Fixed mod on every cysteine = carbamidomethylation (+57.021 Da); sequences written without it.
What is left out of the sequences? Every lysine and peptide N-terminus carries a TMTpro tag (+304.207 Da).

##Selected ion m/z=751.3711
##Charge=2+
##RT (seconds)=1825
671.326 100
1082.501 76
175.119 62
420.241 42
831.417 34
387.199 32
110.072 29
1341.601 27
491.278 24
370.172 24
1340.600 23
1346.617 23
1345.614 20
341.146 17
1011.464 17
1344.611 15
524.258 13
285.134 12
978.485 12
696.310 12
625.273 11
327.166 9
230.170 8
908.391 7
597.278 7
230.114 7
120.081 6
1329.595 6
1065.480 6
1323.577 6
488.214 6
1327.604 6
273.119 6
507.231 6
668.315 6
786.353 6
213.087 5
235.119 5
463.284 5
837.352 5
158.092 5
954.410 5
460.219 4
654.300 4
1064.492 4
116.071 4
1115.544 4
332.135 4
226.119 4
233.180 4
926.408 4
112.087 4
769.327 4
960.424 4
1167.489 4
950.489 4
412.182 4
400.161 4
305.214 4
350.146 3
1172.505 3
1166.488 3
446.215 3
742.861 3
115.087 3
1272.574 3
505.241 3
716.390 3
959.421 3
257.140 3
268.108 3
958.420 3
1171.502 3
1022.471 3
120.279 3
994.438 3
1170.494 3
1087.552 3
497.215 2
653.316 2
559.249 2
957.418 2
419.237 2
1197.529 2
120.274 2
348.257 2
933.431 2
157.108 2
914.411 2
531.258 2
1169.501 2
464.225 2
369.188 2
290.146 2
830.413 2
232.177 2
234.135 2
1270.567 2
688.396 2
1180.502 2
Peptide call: DAPQDFHPDR (confidence 99%)
PTMs: only the fixed ones
Precursor mass error: -0.4 ppm
Bonds covered: 9 of 9
Protein: Filamin-A (FLNA, P21333)
Residues the ladder does not order: none
What each peak is:
y1	175.119
y2	290.146
y3	387.199
y4	524.258
y5	671.326
y6	786.353
y7	914.411
y8	1011.464
y9	1082.501
b1	420.241
b2	491.278
b4	716.390
b5	831.417
b6	978.485
b7	1115.544
y1-H2O	157.108
y1-NH3	158.092
y2-NH3	273.119
y3-H2O	369.188
y3-NH3	370.172
y4-NH3	507.231
y5-H2O	653.316
y5-NH3	654.300
y6-NH3	769.327
y8-NH3	994.438
y9-H2O	1064.492
y9-NH3	1065.480
a2	463.284
a4	688.396
a6	950.489
a7	1087.552
p-NH3++	742.861
internal PD	213.087
internal PQ	226.119
internal HP	235.119
internal FH-CO	257.140
internal FH	285.134
internal PQD	341.146
internal HPD	350.146
internal DFH	400.161
internal APQD	412.182
internal PQDF	488.214
internal DFHP	497.215
internal PQDFH	625.273
H immonium	110.072
R-NH3 immonium	112.087
F immonium	120.081
tag ion	305.214

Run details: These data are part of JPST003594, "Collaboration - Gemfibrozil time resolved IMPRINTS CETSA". The specimen is from Homo sapiens. Experimental condition: strain: PC3; fraction: 18. Digestion of the proteins employed trypsin. The instrument was Q Exactive, and the fragmentation method was HCD.